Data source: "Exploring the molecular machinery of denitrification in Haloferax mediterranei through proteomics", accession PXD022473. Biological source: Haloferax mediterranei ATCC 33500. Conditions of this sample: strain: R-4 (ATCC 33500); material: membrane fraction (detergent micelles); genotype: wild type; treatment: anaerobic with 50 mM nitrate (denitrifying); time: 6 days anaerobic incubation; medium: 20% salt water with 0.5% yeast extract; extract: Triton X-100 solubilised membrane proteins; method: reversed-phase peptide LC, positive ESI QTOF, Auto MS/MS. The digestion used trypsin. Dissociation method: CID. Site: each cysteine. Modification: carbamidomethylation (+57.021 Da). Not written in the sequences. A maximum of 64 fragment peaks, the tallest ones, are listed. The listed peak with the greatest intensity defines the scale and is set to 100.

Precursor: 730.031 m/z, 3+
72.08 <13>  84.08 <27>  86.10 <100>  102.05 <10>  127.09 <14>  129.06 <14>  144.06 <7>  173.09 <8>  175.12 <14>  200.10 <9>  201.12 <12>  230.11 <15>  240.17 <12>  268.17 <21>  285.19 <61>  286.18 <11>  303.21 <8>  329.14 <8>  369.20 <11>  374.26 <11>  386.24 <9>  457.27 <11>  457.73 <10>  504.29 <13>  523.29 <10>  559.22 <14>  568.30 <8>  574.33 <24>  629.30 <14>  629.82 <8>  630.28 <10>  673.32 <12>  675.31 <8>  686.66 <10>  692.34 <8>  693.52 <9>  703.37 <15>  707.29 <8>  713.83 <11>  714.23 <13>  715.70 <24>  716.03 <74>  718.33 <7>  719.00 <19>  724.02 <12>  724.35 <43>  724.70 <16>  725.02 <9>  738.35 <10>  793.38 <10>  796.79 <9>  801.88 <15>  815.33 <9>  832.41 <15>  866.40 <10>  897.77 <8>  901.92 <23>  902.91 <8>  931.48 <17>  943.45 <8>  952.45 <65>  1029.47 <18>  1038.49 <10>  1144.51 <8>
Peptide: (carb)-IKTAEQEADDIVEEAEAKR [tentative, 40%]; IK(carb)TAEQEADDIVEEAEAKR [tentative, 40%]
The doubt is over which residue is modified.
Identified fragments for the first candidate: 84.08 (immonium K-17); 86.10 (immonium L/I); 102.05 (immonium E); 175.12 (y1); 268.17 (b2-17); 285.19 (b2); 286.18 (y2-17); 374.26 (y3); 386.24 (b3); 457.27 (b4); 457.73 (b8(2+)); 568.30 (b5-18); 574.33 (y5); 629.30 (b11(2+)); 673.32 (y12(2+)); 703.37 (y6); 724.02 (precursor-18(3+)); 724.35 (precursor-17(3+)); 793.38 (y14-17(2+)); 801.88 (y14(2+)); 832.41 (y7); 866.40 (y15(2+)); 901.92 (y16(2+)); 931.48 (y8); 943.45 (b17(2+)); 952.45 (y17(2+)); 1029.47 (b9); 1144.51 (b10)